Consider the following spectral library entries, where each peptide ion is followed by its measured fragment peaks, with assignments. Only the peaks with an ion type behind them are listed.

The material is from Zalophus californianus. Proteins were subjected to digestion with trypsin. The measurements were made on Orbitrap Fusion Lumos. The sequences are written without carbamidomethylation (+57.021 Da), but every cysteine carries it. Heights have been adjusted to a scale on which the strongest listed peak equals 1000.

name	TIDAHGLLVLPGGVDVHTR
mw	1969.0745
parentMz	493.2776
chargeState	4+
peak_mz,relative abundance,assignment
155.082,127,PG internal
175.120,135,y1
187.109,68,VD-CO internal
187.145,494,a2
207.117,84,y3(2+)
212.104,194,PGG internal
215.103,79,VD internal
215.140,89,b2
256.651,122,y4(2+)
276.168,133,y2
311.173,103,PGGV internal
313.168,262,y9(3+)
314.166,46,y5(2+)
329.147,48,GGVD internal
381.154,61,DAHG internal
413.228,238,y3
420.722,209,y8(2+)
426.201,216,PGGVD internal
460.242,74,y9-H2O(2+)
469.248,932,y9(2+)
512.296,379,y4
538.265,90,b5
595.286,150,b6
627.323,505,y5
680.376,85,a7
690.363,88,b7-H2O
708.372,413,b7
726.390,91,y6
783.413,291,y7
793.458,79,a8
803.442,81,b8-H2O
821.454,704,b8
840.435,1000,y8
892.526,53,a9
902.515,63,b9-H2O
920.521,423,b9
937.487,382,y9
$$$$
Estimated confidence: secure

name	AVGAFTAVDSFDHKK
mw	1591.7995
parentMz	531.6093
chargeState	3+
peak_mz,relative abundance,assignment
143.118,1000,a2
145.098,38,TA-CO internal
147.113,83,y1
171.113,264,b2
173.093,60,TA internal
221.129,90,FT-CO internal
228.135,138,b3
231.114,118,FT-H2O internal
249.124,94,FT internal
266.162,74,HK internal
275.209,65,y2
276.136,111,GAF internal
302.151,108,AFT-H2O internal
320.163,49,AFT internal
377.184,94,GAFT internal
412.268,217,y3
488.251,44,y8(2+)
523.768,69,y9(2+)
527.296,55,y4
529.281,45,b6-H2O
565.287,51,y10-H2O(2+)
574.293,124,y10(2+)
638.821,71,y11-H2O(2+)
647.827,117,y11(2+)
674.360,67,y5
702.851,104,y13-H2O(2+)
711.857,212,y13(2+)
743.383,32,y6-H2O
761.396,268,y6
858.414,83,y7-H2O
876.423,494,y7
957.480,64,y8-H2O
975.491,455,y8
1028.517,59,y9-H2O
1046.528,399,y9
1129.563,40,y10-H2O
1147.576,254,y10
1294.638,36,y11
$$$$
Estimated confidence: secure

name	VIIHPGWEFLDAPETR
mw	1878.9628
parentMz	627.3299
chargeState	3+
peak_mz,relative abundance,assignment
159.092,99,immonium W
175.120,136,y1
185.166,227,a2
201.124,301,LD-CO internal
213.161,91,b2
223.157,55,IH-CO internal
229.120,168,LD internal
249.125,283,EF-CO internal
251.152,90,IH internal
251.636,177,y4(2+)
276.169,279,y2
277.120,193,EF internal
341.162,48,PGW internal
364.237,55,IIH internal
376.189,59,FLD internal
405.214,77,y3
463.305,199,b4
470.206,101,PGWE internal
485.239,89,y4-NH3
502.265,617,y4
573.302,705,y5
617.275,64,PGWEF internal
688.330,1000,y6
801.414,269,y7
803.454,142,b7
904.504,59,a8
932.503,620,b8
948.481,144,y8
1051.577,108,a9
1079.570,457,b9
1307.681,72,b11
1417.676,110,y12
$$$$
Estimated confidence: secure

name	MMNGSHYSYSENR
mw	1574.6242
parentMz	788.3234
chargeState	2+
peak_mz,relative abundance,assignment
175.119,107,y1
235.093,233,a2
263.089,165,b2
289.161,305,y2
301.132,88,HY internal
505.238,185,y4
657.279,200,y11(2+)
668.291,173,y5
722.801,126,y12(2+)
755.329,781,y6
779.326,97,prec-H2O(2+)
779.816,98,prec-NH3(2+)
821.309,106,b7
918.391,1000,y7
1055.453,587,y8
1142.496,182,y9
1199.507,239,y10
1313.545,261,y11
$$$$
Estimated confidence: secure

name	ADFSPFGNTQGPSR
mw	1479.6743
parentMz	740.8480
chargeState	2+
peak_mz,relative abundance,assignment
155.081,45,GP internal
157.097,48,SP-CO internal
159.076,44,a2
167.082,38,SP-H2O internal
175.119,160,y1
185.093,59,SP internal
187.071,103,b2
207.113,59,FS-CO internal
235.108,116,FS internal
245.129,82,y2-NH3
332.160,38,FSP internal
334.140,101,b3
359.201,79,y3
399.202,46,y4-NH3
403.162,36,b4-H2O
416.227,163,y4
421.175,44,b4
522.254,71,y10-NH3(2+)
527.259,42,y5-NH3
530.764,222,y10(2+)
544.287,75,y5
565.277,42,y11-H2O(2+)
574.283,46,y11(2+)
645.332,118,y6
759.381,120,y7
799.380,51,y8-NH3
816.401,476,y8
946.455,52,y9-NH3
963.468,373,y9
1042.512,44,y10-H2O
1043.505,80,y10-NH3
1060.521,1000,y10
1147.559,181,y11
$$$$
Estimated confidence: secure